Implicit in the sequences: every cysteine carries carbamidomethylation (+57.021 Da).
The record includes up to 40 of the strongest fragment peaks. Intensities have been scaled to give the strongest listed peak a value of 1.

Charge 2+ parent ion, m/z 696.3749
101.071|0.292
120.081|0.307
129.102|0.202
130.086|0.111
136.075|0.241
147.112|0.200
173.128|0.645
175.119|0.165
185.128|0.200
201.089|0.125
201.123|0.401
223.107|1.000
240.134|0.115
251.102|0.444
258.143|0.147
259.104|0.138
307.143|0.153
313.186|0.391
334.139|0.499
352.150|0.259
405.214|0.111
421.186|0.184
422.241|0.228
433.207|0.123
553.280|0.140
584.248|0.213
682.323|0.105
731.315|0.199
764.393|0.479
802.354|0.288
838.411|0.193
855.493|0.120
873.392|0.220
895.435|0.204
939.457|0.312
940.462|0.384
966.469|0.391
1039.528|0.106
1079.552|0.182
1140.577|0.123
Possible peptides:
  IAQIAMPVYETR - 0.99
PTMs: none; Chemical formula: C62H102N16O18S; Theoretical neutral mass: 1390.7279 Da; Precursor error: +5.3 ppm; Cleavages seen: 6 of 11; Observed mass: 1390.735 Da; Peptide ends: one end was not made by the enzyme
Fragment matches:
m/z 175.12: y1
m/z 764.39: y6
m/z 895.44: y7
m/z 966.47: y8
m/z 1079.55: y9
m/z 185.13: b2
m/z 313.19: b3
m/z 101.07: Imm-Q
m/z 136.08: Imm-Y

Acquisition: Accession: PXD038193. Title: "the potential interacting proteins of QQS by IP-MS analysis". Biological source: Arabidopsis thaliana. The sample: material: anthers; time: flower stage 12-15; genotype: QQS overexpression (35S:QQS-Flag); extract: anti-FLAG immunoprecipitation. Enzyme used for proteolysis: trypsin. Mass spectrometer LTQ, fragmentation HCD.